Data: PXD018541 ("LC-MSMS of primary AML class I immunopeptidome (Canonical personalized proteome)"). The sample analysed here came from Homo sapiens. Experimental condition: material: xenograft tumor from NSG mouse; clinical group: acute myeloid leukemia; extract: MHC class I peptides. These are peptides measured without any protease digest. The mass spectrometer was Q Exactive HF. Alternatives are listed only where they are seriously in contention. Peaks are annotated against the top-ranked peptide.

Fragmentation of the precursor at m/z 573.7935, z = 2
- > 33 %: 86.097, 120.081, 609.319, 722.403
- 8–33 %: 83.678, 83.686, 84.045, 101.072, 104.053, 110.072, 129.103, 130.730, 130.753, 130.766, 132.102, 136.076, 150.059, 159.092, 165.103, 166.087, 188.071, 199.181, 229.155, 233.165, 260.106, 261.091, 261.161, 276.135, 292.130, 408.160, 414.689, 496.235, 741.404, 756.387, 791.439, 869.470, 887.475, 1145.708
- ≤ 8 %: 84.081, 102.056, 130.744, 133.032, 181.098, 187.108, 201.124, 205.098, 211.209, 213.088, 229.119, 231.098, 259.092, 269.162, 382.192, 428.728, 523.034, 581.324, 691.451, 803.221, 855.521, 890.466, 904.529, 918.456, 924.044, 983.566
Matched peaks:
150.059: y1
382.192: b3
496.235: b4
609.319: b5
722.403: b6
869.470: b7
260.106: y2-H2O
261.091: y2-NH3
408.160: y3-NH3
581.324: a5
233.165: internal IF-CO
261.161: internal IF
276.135: internal FQ
84.045: imm Q-NH3
86.097: imm L/I
101.072: imm Q
104.053: imm M
110.072: imm H
120.081: imm F
Best candidate: IMHNLIFQM, firm, 99%
Modifications: none
Bonds covered: 6 of 8
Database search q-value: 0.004
Protein's organism: Homo sapiens
Measured neutral mass: 1145.572 Da
Order not shown by the fragments: I1-H3